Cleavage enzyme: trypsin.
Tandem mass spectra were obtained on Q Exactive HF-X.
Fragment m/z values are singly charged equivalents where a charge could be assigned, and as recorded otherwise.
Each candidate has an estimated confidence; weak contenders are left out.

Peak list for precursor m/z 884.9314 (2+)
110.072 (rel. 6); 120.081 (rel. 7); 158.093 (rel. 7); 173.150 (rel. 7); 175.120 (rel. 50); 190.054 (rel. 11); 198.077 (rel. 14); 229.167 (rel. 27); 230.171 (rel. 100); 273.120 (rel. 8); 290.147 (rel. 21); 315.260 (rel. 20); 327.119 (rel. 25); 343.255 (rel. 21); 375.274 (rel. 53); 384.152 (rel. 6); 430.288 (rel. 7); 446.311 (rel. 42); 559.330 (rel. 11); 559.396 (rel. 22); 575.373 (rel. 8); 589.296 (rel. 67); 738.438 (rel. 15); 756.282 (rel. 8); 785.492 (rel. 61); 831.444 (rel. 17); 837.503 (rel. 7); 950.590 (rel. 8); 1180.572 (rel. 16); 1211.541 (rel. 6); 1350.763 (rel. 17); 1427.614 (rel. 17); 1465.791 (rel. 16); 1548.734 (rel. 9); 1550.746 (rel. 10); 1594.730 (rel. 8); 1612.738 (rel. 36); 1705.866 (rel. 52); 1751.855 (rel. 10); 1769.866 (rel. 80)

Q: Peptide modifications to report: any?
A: Yes, this peptide carries a TMT 6/10/11-plex tag on the N-terminus.

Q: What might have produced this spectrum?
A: (tmt)-ISESGQFSDGLEDR
Assignment confidence: very strong, 99%
Alternatives: nothing close

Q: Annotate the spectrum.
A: 120.081 (imm(F)); 158.093 (y1-17); 175.120 (y1); 230.171 (cleaved tag); 273.120 (y2-17); 290.147 (y2); 315.260 (a1); 343.255 (b1); 430.288 (b2); 559.330 (b3); 589.296 (y5); 831.444 (b6); 1180.572 (b9)

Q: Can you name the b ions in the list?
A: b1, b2, b3, b6 and b9.

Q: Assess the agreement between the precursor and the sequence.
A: The computed m/z is 884.9312; the error is therefore +0.2 ppm.

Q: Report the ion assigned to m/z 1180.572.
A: The signal at m/z 1180.572 is annotated b9: the first 9 residues (ISESGQFSD), charge 1+.

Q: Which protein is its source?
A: Transmembrane protein 163 (TMEM163, Q8TC26), residues 54 to 67.